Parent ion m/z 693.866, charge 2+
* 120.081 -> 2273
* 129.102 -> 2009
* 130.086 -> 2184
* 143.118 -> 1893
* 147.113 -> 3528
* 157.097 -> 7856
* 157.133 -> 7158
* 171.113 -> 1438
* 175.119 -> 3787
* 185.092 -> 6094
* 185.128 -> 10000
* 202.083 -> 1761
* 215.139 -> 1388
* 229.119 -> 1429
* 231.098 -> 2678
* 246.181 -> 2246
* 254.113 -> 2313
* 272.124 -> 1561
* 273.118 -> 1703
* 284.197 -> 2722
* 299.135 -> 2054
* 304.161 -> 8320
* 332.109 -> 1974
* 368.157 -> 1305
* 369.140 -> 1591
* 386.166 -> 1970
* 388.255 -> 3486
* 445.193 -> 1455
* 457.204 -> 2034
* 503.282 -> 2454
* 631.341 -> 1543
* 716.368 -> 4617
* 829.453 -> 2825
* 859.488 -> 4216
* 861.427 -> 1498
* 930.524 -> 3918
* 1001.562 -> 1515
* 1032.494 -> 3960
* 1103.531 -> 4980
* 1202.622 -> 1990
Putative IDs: {"SPSNAAGSVIDAAVK": "99%"}
Calculated monoisotopic mass: 1385.7151 Da | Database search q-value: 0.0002 | Organism: Synechococcus elongatus | Stretches of unproven order: S1-P2, G7-I10
Assigned peaks: y1-H2O at 129.10 | y1-NH3 at 130.09 | int. AV-CO at 143.12 | y1 at 147.11 | a2 at 157.10 | int. AV at 171.11 | b2 at 185.09 | int. SN at 202.08 | int. ID at 229.12 | y2 at 246.18 | b3-H2O at 254.11 | b3 at 272.12 | int. SNA at 273.12 | int. PSN at 299.14 | b4-H2O at 368.16 | b4-NH3 at 369.14 | b4 at 386.17 | y4 at 388.26 | b5 at 457.20 | y5 at 503.28 | y9 at 859.49 | y10 at 930.52 | y11 at 1001.56

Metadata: This one is from Synechococcus elongatus PCC 7942 = FACHB-805. Recorded for this sample: strain: PCC 7942; material: isolated thylakoid membranes; genotype: wild type; medium: BG11; treatment: growth light (40 µmol photons m-2 s-1); time: 14 days. Proteolysis was carried out with trypsin. Analysis was carried out on Q Exactive.